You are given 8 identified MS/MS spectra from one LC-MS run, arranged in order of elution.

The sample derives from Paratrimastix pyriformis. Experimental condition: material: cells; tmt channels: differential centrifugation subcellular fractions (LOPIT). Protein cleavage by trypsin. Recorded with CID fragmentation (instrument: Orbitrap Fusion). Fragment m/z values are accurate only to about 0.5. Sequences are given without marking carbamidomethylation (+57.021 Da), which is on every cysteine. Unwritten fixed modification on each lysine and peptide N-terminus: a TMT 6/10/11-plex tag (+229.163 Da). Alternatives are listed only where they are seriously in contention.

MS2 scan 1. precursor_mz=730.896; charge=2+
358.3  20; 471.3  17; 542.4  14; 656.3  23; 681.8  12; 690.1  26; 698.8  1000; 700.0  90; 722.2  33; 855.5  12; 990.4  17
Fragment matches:
358.3 b1 +Q
471.3 b2 +L
542.4 b3 +A
Potential peptides:
1) QLAM[Oxidation]QQAAAQR, probability 90%
PTMs: oxidation on M4
Formula: C57[13C]4H106N19[15N]O19S
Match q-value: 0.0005

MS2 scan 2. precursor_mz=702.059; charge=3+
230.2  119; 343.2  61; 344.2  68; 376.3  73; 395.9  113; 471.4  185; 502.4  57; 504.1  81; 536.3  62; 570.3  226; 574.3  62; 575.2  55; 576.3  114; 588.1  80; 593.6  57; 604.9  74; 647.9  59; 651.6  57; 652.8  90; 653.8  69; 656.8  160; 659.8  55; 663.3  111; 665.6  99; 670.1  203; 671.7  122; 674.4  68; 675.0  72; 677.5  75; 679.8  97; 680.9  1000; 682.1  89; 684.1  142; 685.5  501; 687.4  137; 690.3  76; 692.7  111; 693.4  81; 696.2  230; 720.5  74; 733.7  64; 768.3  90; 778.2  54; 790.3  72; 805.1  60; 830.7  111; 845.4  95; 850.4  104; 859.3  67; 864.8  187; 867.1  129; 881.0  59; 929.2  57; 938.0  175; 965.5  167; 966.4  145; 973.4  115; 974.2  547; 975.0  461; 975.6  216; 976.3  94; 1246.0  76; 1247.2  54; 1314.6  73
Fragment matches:
376.3 y1 +K
733.7 y2 +K
395.9 y3²⁺ +G
504.1 y5²⁺ +SE
663.3 y8²⁺ +AFT
720.5 y9²⁺ +N
830.7 y11²⁺ +GY
881.0 y12²⁺ +T
344.2 b1 +N
502.4 b3 +TG
850.4 b6 +YNA
1314.6 b10
864.8 b12²⁺ +GK
677.5 b11-H2O²⁺
696.2 precursor-H2O³⁺
Potential peptides:
1) NTGYNAFTSEGKK, probability 90%
PTMs: only the fixed ones
Formula: C85[13C]12H153N20[15N]3O28
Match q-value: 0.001

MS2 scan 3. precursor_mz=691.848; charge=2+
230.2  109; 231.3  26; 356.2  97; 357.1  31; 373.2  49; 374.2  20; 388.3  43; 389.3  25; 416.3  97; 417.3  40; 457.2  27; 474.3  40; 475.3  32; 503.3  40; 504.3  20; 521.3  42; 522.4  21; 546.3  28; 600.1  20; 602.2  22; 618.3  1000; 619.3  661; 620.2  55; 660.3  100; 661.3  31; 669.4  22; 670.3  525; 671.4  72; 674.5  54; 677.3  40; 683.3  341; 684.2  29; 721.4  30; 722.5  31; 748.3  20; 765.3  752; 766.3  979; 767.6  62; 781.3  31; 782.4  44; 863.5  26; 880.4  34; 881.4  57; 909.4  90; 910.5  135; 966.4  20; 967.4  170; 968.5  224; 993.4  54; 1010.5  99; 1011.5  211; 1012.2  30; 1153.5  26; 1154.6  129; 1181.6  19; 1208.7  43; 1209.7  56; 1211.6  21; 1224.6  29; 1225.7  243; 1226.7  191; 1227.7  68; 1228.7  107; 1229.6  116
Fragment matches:
373.2 y3 +PTR
474.3 y4 +T
765.3 y6 +YQ
880.4 y7 +D
967.4 y8 +S
416.3 b1 +W
503.3 b2 +S
618.3 b3 +D
781.3 b4 +Y
909.4 b5 +Q
1010.5 b6 +T
1208.7 b8 +PT
356.2 y3-NH3
457.2 y4-NH3
748.3 y6-NH3
993.4 b6-NH3
388.3 a1
881.4 a5
357.1 y3-NH3 13C
Potential peptides:
1) WSDYQTPTR, probability 99%
PTMs: only the fixed ones
Formula: C59[13C]4H92N15[15N]O19
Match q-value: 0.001

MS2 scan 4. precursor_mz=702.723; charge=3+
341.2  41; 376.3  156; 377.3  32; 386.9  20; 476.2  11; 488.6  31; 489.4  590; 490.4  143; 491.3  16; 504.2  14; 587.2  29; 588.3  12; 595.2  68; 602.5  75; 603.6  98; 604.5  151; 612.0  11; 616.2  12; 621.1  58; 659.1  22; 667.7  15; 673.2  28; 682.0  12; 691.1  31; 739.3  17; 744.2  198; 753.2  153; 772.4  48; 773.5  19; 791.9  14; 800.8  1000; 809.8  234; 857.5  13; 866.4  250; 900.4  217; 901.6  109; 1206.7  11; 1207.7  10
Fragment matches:
376.3 y1 +K
489.4 y2 +I
602.5 y3 +I
1206.7 y8
603.6 y8²⁺
673.2 b5
772.4 b6 +V
386.9 b6²⁺
900.4 b7 +Q
621.1 b10²⁺ +PQD
753.2 b12²⁺ +YT
809.8 b13²⁺ +I
659.1 y9-H2O²⁺
800.8 b13-H2O²⁺
866.4 y5 or b14²⁺
377.3 y1 13C
490.4 y2 13C
773.5 b6 13C
901.6 b7 13C
1207.7 y8 13C
Potential peptides:
1) AEGEGVQPQDYTIIK, probability 99%
PTMs: only the fixed ones
Formula: C88[13C]8H154N20[15N]2O30
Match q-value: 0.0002

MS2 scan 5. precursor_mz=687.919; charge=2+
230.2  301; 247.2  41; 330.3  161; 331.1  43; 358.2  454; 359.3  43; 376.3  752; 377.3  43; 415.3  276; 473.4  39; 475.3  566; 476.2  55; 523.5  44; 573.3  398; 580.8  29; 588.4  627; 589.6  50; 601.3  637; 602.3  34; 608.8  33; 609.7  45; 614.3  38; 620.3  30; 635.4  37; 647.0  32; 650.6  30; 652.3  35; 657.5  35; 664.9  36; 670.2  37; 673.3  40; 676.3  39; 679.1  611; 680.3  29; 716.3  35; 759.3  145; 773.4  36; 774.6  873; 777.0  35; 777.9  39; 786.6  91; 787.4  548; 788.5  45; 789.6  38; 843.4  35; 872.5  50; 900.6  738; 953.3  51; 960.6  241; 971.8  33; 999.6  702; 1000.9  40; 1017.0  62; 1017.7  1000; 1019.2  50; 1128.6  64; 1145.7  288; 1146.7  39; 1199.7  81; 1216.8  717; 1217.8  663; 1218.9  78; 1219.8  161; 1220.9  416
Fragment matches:
376.3 y1 +K
475.3 y2 +V
588.4 y3 +L
774.6 y4 +W
960.6 y5 +W
1017.7 y6 +G
358.2 b1 +Q
415.3 b2 +G
601.3 b3 +W
787.4 b4 +W
900.6 b5 +L
999.6 b6 +V
330.3 a1
573.3 a3
679.1 precursor-H2O²⁺
377.3 y1 13C
476.2 y2 13C
602.3 b3 13C
788.5 b4 13C
Potential peptides:
1) QGWWLVK, probability 99%
PTMs: only the fixed ones
Formula: C62[13C]8H105N13[15N]2O13
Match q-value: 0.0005

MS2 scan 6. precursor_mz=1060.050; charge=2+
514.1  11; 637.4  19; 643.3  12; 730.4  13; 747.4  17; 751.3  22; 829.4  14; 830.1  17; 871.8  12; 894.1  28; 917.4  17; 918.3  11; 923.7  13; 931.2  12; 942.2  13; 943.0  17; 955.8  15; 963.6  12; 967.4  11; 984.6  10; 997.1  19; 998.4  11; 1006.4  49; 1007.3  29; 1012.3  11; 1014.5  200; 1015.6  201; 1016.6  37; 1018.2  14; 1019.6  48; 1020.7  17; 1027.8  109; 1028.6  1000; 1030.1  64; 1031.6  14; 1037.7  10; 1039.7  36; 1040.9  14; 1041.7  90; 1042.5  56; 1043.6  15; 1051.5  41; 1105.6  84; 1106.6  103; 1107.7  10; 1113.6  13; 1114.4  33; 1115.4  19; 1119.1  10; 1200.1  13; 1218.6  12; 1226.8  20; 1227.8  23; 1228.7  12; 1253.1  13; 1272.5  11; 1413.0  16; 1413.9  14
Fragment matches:
1014.5 y9
1226.8 y11 +LV
1006.4 b7
1105.6 b8 +V
1007.3 b7 13C
Potential peptides:
1) SM[Oxidation]NESVLVPGICLPMAR, probability 90%
PTMs: oxidation on M2
Formula: C87[13C]4H156N23[15N]O27S3
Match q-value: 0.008

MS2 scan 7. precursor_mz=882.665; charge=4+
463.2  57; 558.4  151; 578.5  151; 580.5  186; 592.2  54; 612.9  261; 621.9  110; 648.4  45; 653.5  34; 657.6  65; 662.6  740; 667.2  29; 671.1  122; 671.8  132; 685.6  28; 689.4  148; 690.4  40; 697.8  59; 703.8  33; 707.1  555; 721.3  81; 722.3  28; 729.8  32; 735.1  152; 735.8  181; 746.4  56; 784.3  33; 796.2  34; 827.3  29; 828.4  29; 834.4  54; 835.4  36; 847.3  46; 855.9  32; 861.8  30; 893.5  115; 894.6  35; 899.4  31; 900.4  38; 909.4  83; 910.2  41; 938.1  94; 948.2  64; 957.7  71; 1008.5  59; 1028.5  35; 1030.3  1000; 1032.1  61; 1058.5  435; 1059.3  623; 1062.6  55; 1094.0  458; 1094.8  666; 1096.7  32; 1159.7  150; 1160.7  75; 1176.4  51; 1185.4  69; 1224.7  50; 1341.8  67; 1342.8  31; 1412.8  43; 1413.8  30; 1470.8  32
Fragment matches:
463.2 y3 +CQR
592.2 y4 +E
721.3 y5 +E
834.4 y6 +L
1159.7 y9 +PEV
580.5 y9²⁺
909.4 y15²⁺
938.1 y16²⁺ +G
1030.3 y18²⁺ +PS
1058.5 y19²⁺ +G
1094.0 y20²⁺ +A
558.4 b4
689.4 b5 +M
746.4 b6 +G
893.5 b7 +F
1008.5 b8 +D
578.5 b9²⁺ +M[Oxidation]
621.9 b10²⁺ +S
1341.8 b11 +V
1412.8 b12 +A
707.1 b12²⁺
735.8 b13²⁺ +G
855.9 b16²⁺ +PSG
690.4 b5 13C
722.3 y5 13C
835.4 y6 13C
894.6 b7 13C
1160.7 y9 13C
1342.8 b11 13C
1413.8 b12 13C
Potential peptides:
1) SAAVMGFDM[Oxidation]SVAGPSGPGFEVEPEVLEECQR, probability 99%
PTMs: oxidation on M9
Formula: C148[13C]4H236N37[15N]O52S3
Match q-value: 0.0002

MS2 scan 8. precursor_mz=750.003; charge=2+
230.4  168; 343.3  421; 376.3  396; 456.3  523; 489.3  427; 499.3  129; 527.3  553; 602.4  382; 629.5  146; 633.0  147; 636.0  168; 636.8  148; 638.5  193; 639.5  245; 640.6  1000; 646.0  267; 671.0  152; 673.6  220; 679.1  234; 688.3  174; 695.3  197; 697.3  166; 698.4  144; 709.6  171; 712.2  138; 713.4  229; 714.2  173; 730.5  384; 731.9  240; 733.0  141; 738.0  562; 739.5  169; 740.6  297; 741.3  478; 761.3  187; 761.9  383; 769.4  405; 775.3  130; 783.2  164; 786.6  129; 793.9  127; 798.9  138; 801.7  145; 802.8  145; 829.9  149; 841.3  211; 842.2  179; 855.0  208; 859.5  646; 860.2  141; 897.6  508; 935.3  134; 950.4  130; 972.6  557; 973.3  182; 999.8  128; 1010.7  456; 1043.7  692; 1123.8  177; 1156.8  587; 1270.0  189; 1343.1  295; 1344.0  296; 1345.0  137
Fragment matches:
376.3 y1 +K
489.3 y2 +L
602.4 y3 +L
730.5 y4 +Q
859.5 y5 +E
972.6 y6 +I
1043.7 y7 +A
1156.8 y8 +L
343.3 b1 +L
456.3 b2 +L
527.3 b3 +A
640.6 b4 +I
769.4 b5 +E
897.6 b6 +Q
1010.7 b7 +L
1123.8 b8 +L
499.3 a3
741.3 precursor-H2O²⁺
Potential peptides:
1) LLAIEQLLK, probability 99%
PTMs: only the fixed ones
Formula: C65[13C]8H129N13[15N]2O17
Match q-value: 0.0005